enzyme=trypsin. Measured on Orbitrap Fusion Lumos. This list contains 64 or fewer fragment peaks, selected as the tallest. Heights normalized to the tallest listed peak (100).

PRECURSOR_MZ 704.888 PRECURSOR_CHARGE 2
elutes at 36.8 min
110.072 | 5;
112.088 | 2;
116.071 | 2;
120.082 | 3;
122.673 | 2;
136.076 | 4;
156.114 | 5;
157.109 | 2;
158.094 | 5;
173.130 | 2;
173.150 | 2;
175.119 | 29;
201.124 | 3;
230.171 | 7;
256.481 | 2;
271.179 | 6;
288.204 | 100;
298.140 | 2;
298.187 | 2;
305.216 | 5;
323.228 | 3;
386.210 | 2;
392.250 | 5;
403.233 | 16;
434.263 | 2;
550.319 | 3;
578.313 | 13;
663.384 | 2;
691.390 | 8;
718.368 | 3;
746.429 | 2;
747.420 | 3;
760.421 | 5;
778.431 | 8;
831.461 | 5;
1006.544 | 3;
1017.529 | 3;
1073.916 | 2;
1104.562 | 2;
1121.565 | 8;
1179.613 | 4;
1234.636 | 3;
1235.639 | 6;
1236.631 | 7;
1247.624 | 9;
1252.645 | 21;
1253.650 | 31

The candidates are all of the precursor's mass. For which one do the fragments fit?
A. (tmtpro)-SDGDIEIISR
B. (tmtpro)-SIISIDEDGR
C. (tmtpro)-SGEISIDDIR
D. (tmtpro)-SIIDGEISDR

Select C ((tmtpro)-SGEISIDDIR). Count of matched b and y ions: 4 for A, 4 for B, 13 for C and 4 for D.

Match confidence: confident, 99%
Peak assignments:
112.09	immonium R-NH3
157.11	y_1-H2O
158.09	y_1-NH3
173.13	int(IS-CO)
175.12	y_1
201.12	int(IS)
271.18	y_2-NH3
288.20	y_2
305.22	intact tag
386.21	y_3-NH3
392.25	b_1
403.23	y_3
550.32	a_3
578.31	b_3
691.39	b_4
718.37	y_6
760.42	b_5-H2O
778.43	b_5
831.46	y_7
1006.54	b_7
1017.53	y_9
1121.57	b_8
1234.64	b_9